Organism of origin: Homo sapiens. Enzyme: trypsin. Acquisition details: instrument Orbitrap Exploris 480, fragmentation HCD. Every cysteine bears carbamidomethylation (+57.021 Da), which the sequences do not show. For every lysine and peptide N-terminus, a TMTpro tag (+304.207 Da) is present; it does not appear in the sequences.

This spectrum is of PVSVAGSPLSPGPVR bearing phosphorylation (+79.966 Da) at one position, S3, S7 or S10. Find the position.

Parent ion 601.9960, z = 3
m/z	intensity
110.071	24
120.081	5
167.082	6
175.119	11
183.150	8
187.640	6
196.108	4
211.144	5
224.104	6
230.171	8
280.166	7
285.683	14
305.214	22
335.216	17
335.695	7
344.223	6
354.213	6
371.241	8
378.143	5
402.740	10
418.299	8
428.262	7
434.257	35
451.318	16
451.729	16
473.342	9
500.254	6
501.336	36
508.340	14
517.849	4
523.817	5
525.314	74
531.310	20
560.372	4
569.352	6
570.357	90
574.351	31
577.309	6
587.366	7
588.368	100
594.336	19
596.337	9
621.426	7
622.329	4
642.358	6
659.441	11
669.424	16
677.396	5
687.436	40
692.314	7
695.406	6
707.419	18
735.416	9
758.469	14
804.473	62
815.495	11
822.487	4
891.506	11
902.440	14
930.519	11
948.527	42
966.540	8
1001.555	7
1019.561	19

The modification must be on S10, not on S7, to fit y8^2 at 451.729 and y6 at 692.314. Compatible with y8^2 at 451.729, b3 at 588.368 and b4 at 687.436: S10. Not compatible: S3. PVSVAGSPLS(+79.97)PGPVR, modified at S10.

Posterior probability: 0.99
Fragment assignments: {"175.119": "y1", "183.150": "int(PL-CO)", "211.144": "int(PL)", "305.214": "tag ion", "354.213": "y3-NH3", "371.241": "y3", "378.143": "int(PLS(+79.97))", "402.740": "y8-H3PO4^2", "428.262": "y4", "451.729": "y8^2", "473.342": "a2", "501.336": "b2", "525.314": "y5", "560.372": "a3", "570.357": "b3-H2O", "588.368": "b3", "594.336": "y6-H3PO4", "659.441": "a4", "669.424": "b4-H2O", "687.436": "b4", "692.314": "y6", "707.419": "y7-H3PO4", "758.469": "b5", "804.473": "y8-H3PO4", "815.495": "b6", "891.506": "y9-H3PO4", "948.527": "y10-H3PO4", "1019.561": "y11-H3PO4"}